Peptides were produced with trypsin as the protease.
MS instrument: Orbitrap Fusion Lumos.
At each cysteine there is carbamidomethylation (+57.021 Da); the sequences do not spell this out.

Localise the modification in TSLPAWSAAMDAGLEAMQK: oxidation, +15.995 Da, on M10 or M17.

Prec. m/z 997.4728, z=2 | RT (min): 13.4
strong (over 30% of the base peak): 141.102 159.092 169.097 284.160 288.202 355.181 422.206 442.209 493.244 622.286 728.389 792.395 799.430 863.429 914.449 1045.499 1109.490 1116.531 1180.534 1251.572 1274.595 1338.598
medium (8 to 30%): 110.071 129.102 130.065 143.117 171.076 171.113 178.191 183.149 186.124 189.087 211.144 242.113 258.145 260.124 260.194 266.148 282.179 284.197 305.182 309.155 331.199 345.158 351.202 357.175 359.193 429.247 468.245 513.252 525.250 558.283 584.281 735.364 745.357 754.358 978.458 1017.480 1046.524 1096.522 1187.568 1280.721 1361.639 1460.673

There is a fit between y3 at 422.206, y4 at 493.244 and y8 at 863.429 and M17, and none between y3 at 422.206, y4 at 493.244 and y8 at 863.429 and M10. M17 carries the modification: TSLPAWSAAMDAGLEAM[Oxidation]QK.

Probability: 99%
Peak annotations: [(129.102, "y1-H2O"), (159.092, "imm. W"), (171.076, "b2-H2O"), (189.087, "b2"), (258.145, "y2-NH3"), (282.179, "internal LPA"), (284.160, "b3-H2O"), (345.158, "internal AWS"), (357.175, "internal DAGL"), (422.206, "y3"), (429.247, "y4-CH4SO"), (442.209, "internal PAWS"), (493.244, "y4"), (584.281, "internal PAWSAA"), (622.286, "y5"), (728.389, "y7-CH4SO"), (735.364, "y6"), (792.395, "y7"), (799.430, "y8-CH4SO"), (863.429, "y8"), (978.458, "y9"), (1045.499, "y10-CH4SO"), (1109.490, "y10"), (1116.531, "y11-CH4SO"), (1180.534, "y11"), (1187.568, "y12-CH4SO"), (1251.572, "y12"), (1338.598, "y13")]